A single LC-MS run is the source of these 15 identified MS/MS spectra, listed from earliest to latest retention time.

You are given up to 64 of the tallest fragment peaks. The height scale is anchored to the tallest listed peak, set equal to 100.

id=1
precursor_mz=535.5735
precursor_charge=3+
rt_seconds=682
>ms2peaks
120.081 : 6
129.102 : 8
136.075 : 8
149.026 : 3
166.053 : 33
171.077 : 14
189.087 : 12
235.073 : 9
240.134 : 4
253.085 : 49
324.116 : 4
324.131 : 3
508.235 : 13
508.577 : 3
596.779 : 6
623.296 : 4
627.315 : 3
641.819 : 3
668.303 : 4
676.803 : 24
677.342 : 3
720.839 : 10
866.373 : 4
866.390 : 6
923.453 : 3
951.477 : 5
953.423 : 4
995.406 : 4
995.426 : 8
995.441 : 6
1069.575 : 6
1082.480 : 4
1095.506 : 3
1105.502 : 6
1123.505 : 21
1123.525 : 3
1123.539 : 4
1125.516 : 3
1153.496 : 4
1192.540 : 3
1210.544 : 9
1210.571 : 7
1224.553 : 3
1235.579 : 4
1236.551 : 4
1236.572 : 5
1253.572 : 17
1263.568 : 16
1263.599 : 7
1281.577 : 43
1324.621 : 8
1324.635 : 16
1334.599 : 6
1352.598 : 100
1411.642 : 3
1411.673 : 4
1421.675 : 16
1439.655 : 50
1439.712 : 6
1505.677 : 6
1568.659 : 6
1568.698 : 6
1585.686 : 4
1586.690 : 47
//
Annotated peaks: imm F at 120.08, y1 at 166.05, y2-CH4SO at 189.09, y2-H2O at 235.07, b2-H2O at 240.13, y2 at 253.09, y3 at 324.12, b10-H2O 2+ at 596.78, b12-NH3 2+ at 668.30, b12 2+ at 676.80, b7 at 951.48, a9 at 1095.51, b9-H2O at 1105.50, b9 at 1123.53, b10-H2O at 1192.54, b10 at 1210.54, a11 at 1253.57, b11-H2O at 1263.57, b11 at 1281.58, a12 at 1324.62, b12-H2O at 1334.60, b12 at 1352.60, a13 at 1411.64, b13-H2O at 1421.68, b13 at 1439.66
Candidate peptides: {"KENERFFGDSAASM[Oxidation]": "probable"}
Chemical formula: C67H101N19O25S
Precursor error: +3.1 ppm
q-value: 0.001
Protein match: Hypoxia up-regulated protein 1 (HYOU1, Q9Y4L1)
Organism: Homo sapiens

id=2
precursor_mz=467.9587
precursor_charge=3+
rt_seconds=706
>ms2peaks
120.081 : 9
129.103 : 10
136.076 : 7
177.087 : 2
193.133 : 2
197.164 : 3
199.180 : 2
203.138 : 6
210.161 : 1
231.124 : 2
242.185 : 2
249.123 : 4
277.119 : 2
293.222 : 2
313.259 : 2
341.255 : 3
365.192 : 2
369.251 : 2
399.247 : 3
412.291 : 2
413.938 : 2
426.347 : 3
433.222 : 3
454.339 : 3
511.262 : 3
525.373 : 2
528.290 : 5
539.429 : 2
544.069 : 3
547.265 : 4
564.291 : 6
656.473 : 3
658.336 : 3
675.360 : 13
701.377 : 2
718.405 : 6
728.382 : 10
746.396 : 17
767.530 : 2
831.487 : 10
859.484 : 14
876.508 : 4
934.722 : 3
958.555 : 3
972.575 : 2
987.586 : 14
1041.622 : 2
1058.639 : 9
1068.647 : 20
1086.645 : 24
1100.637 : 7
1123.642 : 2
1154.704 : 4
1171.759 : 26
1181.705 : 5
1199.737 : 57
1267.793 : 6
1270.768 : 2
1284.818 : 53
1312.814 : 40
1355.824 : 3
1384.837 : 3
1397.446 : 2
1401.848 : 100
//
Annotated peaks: imm F at 120.08, y2 at 203.14, internal IK at 242.19, a2 at 249.12, b2 at 277.12, internal IKV at 341.26, b6-NH3 2+ at 365.19, internal RNK at 399.25, internal AIKV at 412.29, b3 at 433.22, internal IKVI at 454.34, internal ERNK at 528.29, b4 at 547.27, y6 at 656.47, b5-NH3 at 658.34, b5 at 675.36, a6 at 718.41, b6-H2O at 728.38, b6 at 746.40, a7 at 831.49, b7 at 859.48, b8 at 987.59, a9 at 1058.64, b9 at 1086.65, b10 at 1199.74, a11 at 1284.82, b11 at 1312.81, precursor at 1401.85
Candidate peptides: {"FERNKAIKVIIA": "secure"}
Chemical formula: C65H112N18O16
Precursor error: +2.8 ppm
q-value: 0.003
Protein match: C-C chemokine receptor type 7 (CCR7, P32248)
Organism: Homo sapiens

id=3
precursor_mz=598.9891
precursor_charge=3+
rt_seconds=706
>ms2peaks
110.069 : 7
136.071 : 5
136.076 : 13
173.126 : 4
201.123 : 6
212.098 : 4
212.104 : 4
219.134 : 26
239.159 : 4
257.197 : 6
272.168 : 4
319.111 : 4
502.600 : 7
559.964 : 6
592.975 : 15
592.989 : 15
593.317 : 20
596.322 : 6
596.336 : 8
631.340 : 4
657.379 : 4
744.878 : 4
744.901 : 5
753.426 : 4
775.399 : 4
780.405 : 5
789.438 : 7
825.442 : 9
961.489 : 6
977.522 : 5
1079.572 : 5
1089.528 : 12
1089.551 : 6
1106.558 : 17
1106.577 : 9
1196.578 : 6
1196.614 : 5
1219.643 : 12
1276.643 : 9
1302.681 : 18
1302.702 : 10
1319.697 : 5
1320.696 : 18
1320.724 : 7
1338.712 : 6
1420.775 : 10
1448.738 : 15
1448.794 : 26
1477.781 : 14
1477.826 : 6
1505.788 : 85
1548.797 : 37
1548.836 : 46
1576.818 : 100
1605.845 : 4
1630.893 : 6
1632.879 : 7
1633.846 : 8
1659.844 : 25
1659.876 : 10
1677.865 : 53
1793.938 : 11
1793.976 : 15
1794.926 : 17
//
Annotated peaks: imm H at 110.07, y2-H2O at 201.12, y2 at 219.13, y3-H2O at 272.17, precursor-H2O 3+ at 592.98, precursor-NH3 3+ at 593.32, b13-NH3 2+ at 744.88, b7-NH3 at 775.40, b14-NH3 2+ at 780.41, b8-NH3 at 961.49, b9-NH3 at 1089.53, b9 at 1106.56, b10 at 1219.64, b11-H2O at 1302.68, b11 at 1320.70, y13-H2O at 1420.78, b12 at 1448.74, a13 at 1477.78, b13 at 1505.79, a14 at 1548.84, b14 at 1576.82, b15-H2O at 1659.84, b15 at 1677.87, precursor at 1794.93
Candidate peptides: {"EARARHAWQLTQGATV": "probable"}
Chemical formula: C77H123N27O23
Precursor error: +9.4 ppm
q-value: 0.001
Protein match: Tumor necrosis factor ligand superfamily member 9 (TNFSF9, P41273)
Organism: Homo sapiens

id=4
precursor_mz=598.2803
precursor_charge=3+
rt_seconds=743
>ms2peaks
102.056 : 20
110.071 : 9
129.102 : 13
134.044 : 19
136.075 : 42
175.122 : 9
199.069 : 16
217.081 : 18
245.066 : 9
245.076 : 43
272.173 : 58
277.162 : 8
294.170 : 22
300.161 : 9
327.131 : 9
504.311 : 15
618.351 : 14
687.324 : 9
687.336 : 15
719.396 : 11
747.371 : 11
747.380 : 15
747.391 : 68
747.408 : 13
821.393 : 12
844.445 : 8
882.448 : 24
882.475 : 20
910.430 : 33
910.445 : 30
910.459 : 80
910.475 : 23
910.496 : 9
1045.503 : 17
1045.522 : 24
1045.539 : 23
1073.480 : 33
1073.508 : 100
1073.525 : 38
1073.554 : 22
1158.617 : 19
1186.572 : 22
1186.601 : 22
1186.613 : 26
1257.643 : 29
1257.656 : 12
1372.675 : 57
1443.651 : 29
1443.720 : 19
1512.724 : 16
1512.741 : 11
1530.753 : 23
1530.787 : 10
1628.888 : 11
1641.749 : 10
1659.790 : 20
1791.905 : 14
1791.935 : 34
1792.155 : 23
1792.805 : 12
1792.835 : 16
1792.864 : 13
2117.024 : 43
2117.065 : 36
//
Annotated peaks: imm E at 102.06, imm H at 110.07, y1 at 134.04, imm Y at 136.08, internal SE-H2O at 199.07, internal SE at 217.08, y2-H2O at 245.08, b2 at 294.17, internal IAD at 300.16, internal YY at 327.13, b4 at 504.31, b5 at 618.35, a6 at 719.40, b6 at 747.39, b14-H2O 2+ at 821.39, a7 at 882.48, b7 at 910.46, a8 at 1045.52, b8 at 1073.51, a9 at 1158.62, b9 at 1186.60, b10 at 1257.64, b11 at 1372.68, b12 at 1443.72, b13-H2O at 1512.72, b13 at 1530.75, b14-H2O at 1641.75, b14 at 1659.79, precursor at 1792.84
Candidate peptides: {"RHPINEYYIADASED": "secure"}
Chemical formula: C78H113N21O28
Precursor error: +7.1 ppm
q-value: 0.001
Protein match: Sortilin-related receptor (SORL1, Q92673)
Organism: Homo sapiens

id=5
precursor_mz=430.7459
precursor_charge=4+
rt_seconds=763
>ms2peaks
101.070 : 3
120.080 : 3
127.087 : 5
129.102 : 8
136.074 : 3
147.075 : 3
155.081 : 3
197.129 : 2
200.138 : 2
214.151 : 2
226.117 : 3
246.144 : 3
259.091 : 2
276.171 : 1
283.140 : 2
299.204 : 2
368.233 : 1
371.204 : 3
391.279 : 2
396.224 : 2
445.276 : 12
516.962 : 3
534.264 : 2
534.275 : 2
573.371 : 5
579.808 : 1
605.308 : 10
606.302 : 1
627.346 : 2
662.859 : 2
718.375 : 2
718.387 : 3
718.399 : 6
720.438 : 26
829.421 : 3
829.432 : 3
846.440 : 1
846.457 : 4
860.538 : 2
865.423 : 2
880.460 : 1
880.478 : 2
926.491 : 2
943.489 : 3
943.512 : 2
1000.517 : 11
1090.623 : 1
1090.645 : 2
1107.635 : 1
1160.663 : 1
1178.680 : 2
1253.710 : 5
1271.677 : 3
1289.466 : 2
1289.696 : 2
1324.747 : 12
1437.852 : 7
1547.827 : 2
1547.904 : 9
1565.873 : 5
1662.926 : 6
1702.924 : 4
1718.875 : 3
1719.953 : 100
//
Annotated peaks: imm Q at 101.07, imm F at 120.08, a2 at 127.09, imm Y at 136.07, y1 at 147.08, b2 at 155.08, y2 at 246.14, b3 at 283.14, internal AKV at 299.20, a4 at 368.23, internal VRD at 371.20, b4 at 396.22, y4 at 445.28, internal YVRD at 534.26, y5 at 573.37, y10 2+ at 627.35, y11 2+ at 662.86, y6 at 720.44, b9 at 1000.52, y9 at 1090.65, y10 at 1253.71, y11 at 1324.75, y13 at 1565.87, y14 at 1662.93, precursor at 1719.95
Candidate peptides: {"GPQIAYVRDFKAKVQ": "secure"}
Chemical formula: C79H126N22O21
Precursor error: +4.5 ppm
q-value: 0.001
Protein match: E3 ubiquitin-protein ligase Itchy homolog (ITCH, Q96J02)
Organism: Homo sapiens

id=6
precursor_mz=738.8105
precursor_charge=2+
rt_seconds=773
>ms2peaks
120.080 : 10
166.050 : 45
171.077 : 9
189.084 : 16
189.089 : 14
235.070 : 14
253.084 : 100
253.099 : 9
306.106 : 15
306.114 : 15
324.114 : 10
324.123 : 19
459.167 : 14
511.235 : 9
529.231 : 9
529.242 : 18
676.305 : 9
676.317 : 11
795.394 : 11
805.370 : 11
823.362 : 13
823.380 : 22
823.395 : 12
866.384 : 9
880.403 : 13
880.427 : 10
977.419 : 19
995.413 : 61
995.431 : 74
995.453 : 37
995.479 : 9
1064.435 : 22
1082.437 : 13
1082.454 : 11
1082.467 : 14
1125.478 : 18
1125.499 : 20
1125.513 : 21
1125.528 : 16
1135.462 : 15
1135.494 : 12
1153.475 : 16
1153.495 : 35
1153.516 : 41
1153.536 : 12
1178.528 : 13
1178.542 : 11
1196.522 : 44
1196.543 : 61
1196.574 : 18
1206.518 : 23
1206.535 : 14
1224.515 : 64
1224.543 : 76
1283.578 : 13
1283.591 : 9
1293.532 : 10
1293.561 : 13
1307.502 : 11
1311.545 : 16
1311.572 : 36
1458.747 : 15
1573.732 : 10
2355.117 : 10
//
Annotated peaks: imm F at 120.08, y1 at 166.05, y2-CH4SO at 189.09, y2-H2O at 235.07, y2 at 253.08, y3-H2O at 306.11, y3 at 324.12, b4-H2O at 511.24, b4 at 529.23, b5 at 676.31, b6-H2O at 805.37, b6 at 823.38, b7 at 880.40, b8-H2O at 977.42, b8 at 995.41, b9-H2O at 1064.44, b9 at 1082.45, a10 at 1125.50, b10-H2O at 1135.49, b10 at 1153.50, a11 at 1196.54, b11-H2O at 1206.52, b11 at 1224.52, a12 at 1283.58, b12-H2O at 1293.56, b12 at 1311.57
Candidate peptides: {"ENERFFGDSAASM[Oxidation]": "secure"}
Chemical formula: C61H89N17O24S
Precursor error: +5.2 ppm
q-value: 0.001
Protein match: Hypoxia up-regulated protein 1 (HYOU1, Q9Y4L1)
Organism: Homo sapiens

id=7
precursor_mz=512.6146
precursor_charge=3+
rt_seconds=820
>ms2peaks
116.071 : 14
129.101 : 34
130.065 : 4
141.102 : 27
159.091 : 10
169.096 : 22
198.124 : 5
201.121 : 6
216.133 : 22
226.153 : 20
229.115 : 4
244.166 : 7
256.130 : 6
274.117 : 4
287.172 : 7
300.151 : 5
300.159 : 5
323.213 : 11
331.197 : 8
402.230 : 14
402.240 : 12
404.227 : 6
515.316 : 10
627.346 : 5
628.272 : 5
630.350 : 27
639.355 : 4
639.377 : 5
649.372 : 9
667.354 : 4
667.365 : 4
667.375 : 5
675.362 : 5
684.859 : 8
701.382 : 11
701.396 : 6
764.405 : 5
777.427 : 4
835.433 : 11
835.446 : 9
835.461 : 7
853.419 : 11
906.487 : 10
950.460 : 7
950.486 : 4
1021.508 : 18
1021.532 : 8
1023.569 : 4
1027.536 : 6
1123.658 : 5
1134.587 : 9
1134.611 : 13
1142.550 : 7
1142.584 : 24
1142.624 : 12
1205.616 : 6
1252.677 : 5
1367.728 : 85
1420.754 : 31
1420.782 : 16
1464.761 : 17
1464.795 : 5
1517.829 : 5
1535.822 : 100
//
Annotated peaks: y1 at 116.07, a2 at 141.10, imm W at 159.09, b2 at 169.10, internal SK-H2O at 198.12, internal DI-CO at 201.12, internal SK at 216.13, y2-H2O at 226.15, internal DI at 229.12, y2 at 244.17, internal PAS at 256.13, internal SW at 274.12, internal ASK at 287.17, internal ADI at 300.15, internal PPK at 323.21, y3 at 331.20, y4 at 402.23, y5 at 515.32, y12-NH3 2+ at 627.35, internal PASWAD at 628.27, y6 at 630.35, b7 at 649.37, internal PKPASW at 667.35, y13-H2O 2+ at 675.36, y7 at 701.38, b8 at 835.45, b9 at 906.49, b10 at 1021.51, y10-H2O at 1027.54, b11 at 1134.59, y11 at 1142.58, b12 at 1205.62, y12-H2O at 1252.68, y13 at 1367.73, b14 at 1420.75, y14 at 1464.80, precursor at 1535.82
Candidate peptides: {"APPKPASWADIASKP": "secure"}
Chemical formula: C71H110N18O20
Precursor error: +4.9 ppm
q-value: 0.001
Protein match: YTH domain-containing family protein 2 (YTHDF2, Q9Y5A9)
Organism: Homo sapiens

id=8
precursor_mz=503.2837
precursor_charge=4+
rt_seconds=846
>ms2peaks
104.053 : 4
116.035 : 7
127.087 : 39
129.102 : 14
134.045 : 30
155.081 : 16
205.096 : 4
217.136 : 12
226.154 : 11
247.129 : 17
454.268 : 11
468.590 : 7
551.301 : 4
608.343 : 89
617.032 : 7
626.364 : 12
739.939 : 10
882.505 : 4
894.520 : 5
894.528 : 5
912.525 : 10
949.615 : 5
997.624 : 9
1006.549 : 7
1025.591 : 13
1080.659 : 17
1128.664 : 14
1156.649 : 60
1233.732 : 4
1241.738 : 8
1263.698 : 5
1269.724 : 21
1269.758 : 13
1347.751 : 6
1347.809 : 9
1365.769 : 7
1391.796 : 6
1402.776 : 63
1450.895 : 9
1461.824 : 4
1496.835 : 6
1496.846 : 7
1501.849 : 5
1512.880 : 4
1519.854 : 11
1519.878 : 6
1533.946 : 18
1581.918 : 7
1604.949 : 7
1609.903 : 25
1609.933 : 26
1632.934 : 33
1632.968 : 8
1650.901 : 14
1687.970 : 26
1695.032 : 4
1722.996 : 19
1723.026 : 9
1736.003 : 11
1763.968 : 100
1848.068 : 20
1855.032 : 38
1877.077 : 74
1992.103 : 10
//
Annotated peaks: imm M at 104.05, y1-H2O at 116.04, a2 at 127.09, y1 at 134.05, b2 at 155.08, internal PK at 226.15, y2 at 247.13, internal PKLD at 454.27, b6 at 608.34, b16 3+ at 626.36, b15 2+ at 882.51, b11 at 1263.70, b12 at 1391.80, y11 at 1402.78, b13-H2O at 1501.85, b13 at 1519.85, a14 at 1604.95, b14 at 1632.93, a15 at 1736.00, b15 at 1763.97, b16 at 1877.08
Candidate peptides: {"GPPKLDIRKEEKQIMID": "secure"}
Chemical formula: C88H152N24O27S
Precursor error: +3.8 ppm
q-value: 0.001
Protein match: Interferon gamma receptor 1 (IFNGR1, P15260)
Organism: Homo sapiens

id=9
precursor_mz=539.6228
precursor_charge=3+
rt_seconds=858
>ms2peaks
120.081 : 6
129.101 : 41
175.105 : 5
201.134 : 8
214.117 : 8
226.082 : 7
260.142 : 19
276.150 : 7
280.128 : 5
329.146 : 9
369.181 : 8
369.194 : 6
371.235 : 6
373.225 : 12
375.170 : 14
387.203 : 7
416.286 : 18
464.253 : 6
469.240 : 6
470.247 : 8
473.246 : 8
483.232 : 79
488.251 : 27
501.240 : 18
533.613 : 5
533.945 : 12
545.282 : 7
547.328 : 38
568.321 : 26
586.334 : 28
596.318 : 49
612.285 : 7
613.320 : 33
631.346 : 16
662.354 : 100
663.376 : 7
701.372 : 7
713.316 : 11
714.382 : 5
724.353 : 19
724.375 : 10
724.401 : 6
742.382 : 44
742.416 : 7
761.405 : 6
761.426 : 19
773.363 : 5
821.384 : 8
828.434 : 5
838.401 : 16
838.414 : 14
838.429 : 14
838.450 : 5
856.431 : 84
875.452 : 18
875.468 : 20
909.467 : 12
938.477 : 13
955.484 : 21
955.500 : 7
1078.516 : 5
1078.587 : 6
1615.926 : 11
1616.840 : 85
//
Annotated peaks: y2 at 175.11, internal NV at 214.12, internal MK at 260.14, internal NVD at 329.15, b3-H2O at 369.19, internal MKI at 373.23, internal DMK at 375.17, b3 at 387.20, y4 at 416.29, b8-H2O 2+ at 469.24, a4 at 473.25, b4-H2O at 483.23, internal DMKI at 488.25, b4 at 501.24, precursor-H2O 3+ at 533.61, precursor-NH3 3+ at 533.95, y5 at 547.33, b5-H2O at 596.32, y6 at 662.35, a6 at 714.38, b6-H2O at 724.38, b6 at 742.38, y7 at 761.43, a7 at 828.43, b7-H2O at 838.41, b7 at 856.43, y8 at 875.47, b8-NH3 at 938.48, b8 at 955.50, precursor at 1616.84
Candidate peptides: {"ETRNLQNVDMKIGV": "secure"}
Chemical formula: C67H117N21O23S
Precursor error: +7.0 ppm
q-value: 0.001
Protein match: CD44 antigen (CD44, P16070)
Organism: Homo sapiens

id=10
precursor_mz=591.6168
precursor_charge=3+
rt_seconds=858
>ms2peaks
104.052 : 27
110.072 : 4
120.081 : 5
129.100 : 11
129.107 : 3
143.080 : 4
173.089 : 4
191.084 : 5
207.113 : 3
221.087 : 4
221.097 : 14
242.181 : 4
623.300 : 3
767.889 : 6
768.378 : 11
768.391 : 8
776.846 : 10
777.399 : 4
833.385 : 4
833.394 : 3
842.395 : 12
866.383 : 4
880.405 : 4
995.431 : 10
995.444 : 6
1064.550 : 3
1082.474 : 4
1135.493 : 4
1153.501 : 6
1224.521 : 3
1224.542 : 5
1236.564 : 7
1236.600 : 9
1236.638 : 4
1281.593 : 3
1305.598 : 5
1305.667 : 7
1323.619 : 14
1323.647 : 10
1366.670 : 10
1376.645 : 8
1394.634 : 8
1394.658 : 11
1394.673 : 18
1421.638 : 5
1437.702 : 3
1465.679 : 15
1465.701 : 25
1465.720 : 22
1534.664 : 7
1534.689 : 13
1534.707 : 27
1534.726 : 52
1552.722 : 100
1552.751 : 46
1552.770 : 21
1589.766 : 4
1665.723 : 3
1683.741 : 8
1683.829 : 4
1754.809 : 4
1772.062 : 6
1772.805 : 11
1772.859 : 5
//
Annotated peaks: imm M at 104.05, imm F at 120.08, internal AA at 143.08, y2 at 221.10, b2 at 242.18, b14-H2O 2+ at 767.89, b14-NH3 2+ at 768.38, b14-H2O 2+ 13C at 768.39, b14 2+ at 776.85, b15-H2O 2+ at 833.39, b15 2+ at 842.40, b8 at 1064.55, b10 at 1236.60, b11-H2O at 1305.60, b11 at 1323.62, a12 at 1366.67, b12-H2O at 1376.65, b12 at 1394.67, a13 at 1437.70, b13 at 1465.70, b14-H2O at 1534.73, b14 at 1552.75, b15-H2O at 1665.72, b15 at 1683.74, precursor at 1772.81
Candidate peptides: {"LKENERFFGDSAASMA": "secure"}
Chemical formula: C76H117N21O26S
Precursor error: +4.9 ppm
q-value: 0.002
Protein match: Hypoxia up-regulated protein 1 (HYOU1, Q9Y4L1)
Organism: Homo sapiens

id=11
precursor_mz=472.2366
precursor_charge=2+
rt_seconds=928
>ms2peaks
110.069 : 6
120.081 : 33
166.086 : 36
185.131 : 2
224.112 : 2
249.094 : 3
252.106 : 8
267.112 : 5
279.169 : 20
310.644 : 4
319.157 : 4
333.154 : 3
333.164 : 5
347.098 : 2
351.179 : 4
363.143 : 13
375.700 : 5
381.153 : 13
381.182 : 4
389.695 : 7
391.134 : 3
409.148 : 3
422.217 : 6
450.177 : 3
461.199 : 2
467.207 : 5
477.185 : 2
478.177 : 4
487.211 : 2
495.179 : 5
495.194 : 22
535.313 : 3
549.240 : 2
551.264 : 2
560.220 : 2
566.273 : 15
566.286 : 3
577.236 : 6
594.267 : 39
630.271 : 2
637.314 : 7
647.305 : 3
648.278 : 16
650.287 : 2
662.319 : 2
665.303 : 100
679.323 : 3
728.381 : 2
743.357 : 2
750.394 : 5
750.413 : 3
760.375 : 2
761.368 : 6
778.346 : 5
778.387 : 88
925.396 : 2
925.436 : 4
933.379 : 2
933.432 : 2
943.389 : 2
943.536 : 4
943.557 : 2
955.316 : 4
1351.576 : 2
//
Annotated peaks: imm H at 110.07, imm F at 120.08, y1 at 166.09, internal AL at 185.13, internal HN-CO at 224.11, internal EH-H2O at 249.09, internal HN at 252.11, internal EH at 267.11, y2 at 279.17, b6 2+ at 333.15, internal HNV at 351.18, b3-H2O at 363.14, b3 at 381.15, b7-NH3 2+ at 381.18, b7 2+ at 389.70, internal HNVA at 422.22, a4 at 467.21, b4-H2O at 477.19, b4-NH3 at 478.18, b4 at 495.19, a5 at 566.27, b5-NH3 at 577.24, b5 at 594.27, a6 at 637.31, b6-NH3 at 648.28, b6 at 665.30, a7 at 750.39, b7-H2O at 760.38, b7-NH3 at 761.37, b7 at 778.39
Candidate peptides: {"NEHNVALF": "secure"}
Chemical formula: C42H62N12O13
Precursor error: +2.9 ppm
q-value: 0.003
Protein match: Importin-5 (IPO5, O00410)
Organism: Homo sapiens

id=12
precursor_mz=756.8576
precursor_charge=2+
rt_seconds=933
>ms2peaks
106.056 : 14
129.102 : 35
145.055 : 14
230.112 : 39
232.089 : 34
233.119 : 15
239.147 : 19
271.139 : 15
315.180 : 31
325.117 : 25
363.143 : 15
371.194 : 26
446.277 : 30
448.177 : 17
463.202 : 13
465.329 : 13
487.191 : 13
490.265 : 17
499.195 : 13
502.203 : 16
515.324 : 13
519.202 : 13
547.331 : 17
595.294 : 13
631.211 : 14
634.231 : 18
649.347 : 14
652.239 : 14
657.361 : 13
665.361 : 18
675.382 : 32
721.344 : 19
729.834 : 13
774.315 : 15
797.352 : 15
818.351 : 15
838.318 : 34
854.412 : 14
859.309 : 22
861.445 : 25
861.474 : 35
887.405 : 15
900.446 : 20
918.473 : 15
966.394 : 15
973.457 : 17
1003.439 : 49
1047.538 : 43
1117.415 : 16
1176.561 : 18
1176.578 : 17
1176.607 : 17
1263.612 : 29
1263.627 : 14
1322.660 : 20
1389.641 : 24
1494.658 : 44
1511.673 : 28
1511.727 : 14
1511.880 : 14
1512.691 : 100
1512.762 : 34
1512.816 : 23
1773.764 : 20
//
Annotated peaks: y2-H2O at 145.06, y3-H2O at 232.09, b3-H2O at 315.18, b4 at 446.28, y5-H2O at 448.18, internal FITQ at 490.27, b5 at 547.33, y7-H2O at 634.23, y7 at 652.24, b6-H2O at 657.36, b6 at 675.38, y8 at 838.32, b7 at 861.47, b8-H2O at 900.45, b8 at 918.47, y9 at 966.39, b9 at 1047.54, b10 at 1176.56, b11 at 1263.61, b13-H2O at 1389.64, precursor at 1512.69
Candidate peptides: {"GKFITQWGEESSGS": "secure"}
Chemical formula: C66H97N17O24
Precursor error: +7.5 ppm
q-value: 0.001
Protein match: Peptidyl-glycine alpha-amidating monooxygenase (PAM, P19021)
Organism: Homo sapiens

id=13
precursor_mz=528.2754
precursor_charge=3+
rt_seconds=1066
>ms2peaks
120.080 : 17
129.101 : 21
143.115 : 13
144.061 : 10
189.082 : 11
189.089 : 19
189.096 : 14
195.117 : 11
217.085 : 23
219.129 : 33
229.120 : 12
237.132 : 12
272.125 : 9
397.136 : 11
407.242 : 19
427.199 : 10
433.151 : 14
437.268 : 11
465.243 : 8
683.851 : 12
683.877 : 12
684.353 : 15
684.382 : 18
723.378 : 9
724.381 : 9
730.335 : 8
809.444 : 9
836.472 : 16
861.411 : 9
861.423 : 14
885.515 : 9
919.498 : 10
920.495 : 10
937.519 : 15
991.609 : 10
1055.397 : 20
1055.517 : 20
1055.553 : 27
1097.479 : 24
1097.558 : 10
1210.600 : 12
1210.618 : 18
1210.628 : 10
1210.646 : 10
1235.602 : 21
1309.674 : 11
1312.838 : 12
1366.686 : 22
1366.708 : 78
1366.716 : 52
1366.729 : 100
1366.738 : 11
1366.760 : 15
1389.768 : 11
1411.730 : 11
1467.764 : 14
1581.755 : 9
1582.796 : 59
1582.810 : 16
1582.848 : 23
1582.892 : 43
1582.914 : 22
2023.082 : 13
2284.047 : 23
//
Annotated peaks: a2 at 189.09, b2 at 217.09, y2-H2O at 229.12, y12 2+ at 683.88, y12 2+ 13C at 684.38, y7 at 861.42, y9 at 1097.56, y10 at 1210.63, y11 at 1309.67, y12 at 1366.72, y13 at 1467.76, precursor at 1582.80
Candidate peptides: {"DTGVIHVVEKEEDL": "probable"}
Chemical formula: C68H111N17O26
Precursor error: +9.9 ppm
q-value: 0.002
Protein match: Nicastrin (NCSTN, Q92542)
Organism: Homo sapiens

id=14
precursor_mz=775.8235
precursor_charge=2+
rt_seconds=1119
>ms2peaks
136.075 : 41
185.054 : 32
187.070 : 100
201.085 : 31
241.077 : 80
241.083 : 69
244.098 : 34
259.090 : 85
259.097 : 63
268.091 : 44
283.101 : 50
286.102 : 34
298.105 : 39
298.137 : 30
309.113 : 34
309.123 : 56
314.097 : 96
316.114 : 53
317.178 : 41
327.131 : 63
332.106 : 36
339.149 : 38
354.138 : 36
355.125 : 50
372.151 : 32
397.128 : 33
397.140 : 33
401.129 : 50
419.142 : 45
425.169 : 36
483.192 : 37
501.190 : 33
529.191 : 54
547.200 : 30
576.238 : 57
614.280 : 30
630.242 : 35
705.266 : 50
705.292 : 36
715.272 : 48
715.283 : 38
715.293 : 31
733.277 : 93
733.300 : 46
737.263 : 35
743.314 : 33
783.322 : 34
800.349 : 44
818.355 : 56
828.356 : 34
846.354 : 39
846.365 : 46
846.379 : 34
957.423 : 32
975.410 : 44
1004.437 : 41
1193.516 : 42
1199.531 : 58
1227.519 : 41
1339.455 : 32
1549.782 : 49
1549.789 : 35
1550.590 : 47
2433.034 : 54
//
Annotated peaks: b2-H2O at 185.05, y2-H2O at 187.07, b3-H2O at 314.10, y3-H2O at 316.11, b3 at 332.11, internal ENGA at 372.15, b4-H2O at 401.13, b4 at 419.14, b5-H2O at 529.19, b5 at 547.20, y7 at 705.27, a6 at 705.29, b6-H2O at 715.27, b6 at 733.28, y8-H2O at 800.35, y8 at 818.36, b7-H2O at 828.36, b7 at 846.37, b8 at 975.41, y9 at 1004.44
Candidate peptides: {"DSESQWLENGAEEG": "probable"}
Chemical formula: C63H91N17O29
Precursor error: +10.0 ppm
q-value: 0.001
Protein match: Palmitoyltransferase ZDHHC20 (ZDHHC20, Q5W0Z9)
Organism: Homo sapiens

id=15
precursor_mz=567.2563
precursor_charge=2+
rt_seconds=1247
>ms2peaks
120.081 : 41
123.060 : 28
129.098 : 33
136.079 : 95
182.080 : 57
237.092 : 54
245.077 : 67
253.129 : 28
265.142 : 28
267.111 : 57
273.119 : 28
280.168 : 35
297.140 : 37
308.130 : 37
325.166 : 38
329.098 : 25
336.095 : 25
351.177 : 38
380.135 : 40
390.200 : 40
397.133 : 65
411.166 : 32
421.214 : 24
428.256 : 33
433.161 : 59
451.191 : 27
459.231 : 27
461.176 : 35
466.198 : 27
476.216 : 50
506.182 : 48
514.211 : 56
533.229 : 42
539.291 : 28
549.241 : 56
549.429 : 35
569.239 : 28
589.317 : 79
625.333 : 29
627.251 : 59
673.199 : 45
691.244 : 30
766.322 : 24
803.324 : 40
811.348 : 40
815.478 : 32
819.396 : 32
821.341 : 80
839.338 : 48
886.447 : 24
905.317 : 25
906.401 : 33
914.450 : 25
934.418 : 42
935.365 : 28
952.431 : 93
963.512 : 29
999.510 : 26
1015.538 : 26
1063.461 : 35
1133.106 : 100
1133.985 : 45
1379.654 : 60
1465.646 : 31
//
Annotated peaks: y1 at 182.08, b2 at 245.08, b4 at 433.16, b5-H2O at 514.21, a8 at 811.35, b8-H2O at 821.34, b8 at 839.34, b9-H2O at 934.42, b9 at 952.43
Candidate peptides: {"DETSVSGYIY": "probable"}
Chemical formula: C50H72N10O20
Precursor error: +4.9 ppm
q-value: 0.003
Protein match: Regulator of nonsense transcripts 1 (UPF1, Q92900)
Organism: Homo sapiens

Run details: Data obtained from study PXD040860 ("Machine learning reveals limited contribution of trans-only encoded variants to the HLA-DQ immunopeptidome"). The sample under study is from Homo sapiens. Conditions of this sample: run type: fraction series; strain: IHW09061; material: HLA-homozygous B lymphoblastoid cells; medium: RPMI with 15% fetal bovine serum and sodium pyruvate; extract: HLA-DQ-bound peptides (SPVL3 antibody affinity eluate); fraction: RP-HPLC fraction 20. Proteolytic digestion was not part of the sample preparation. Instrument: TripleTOF 5600.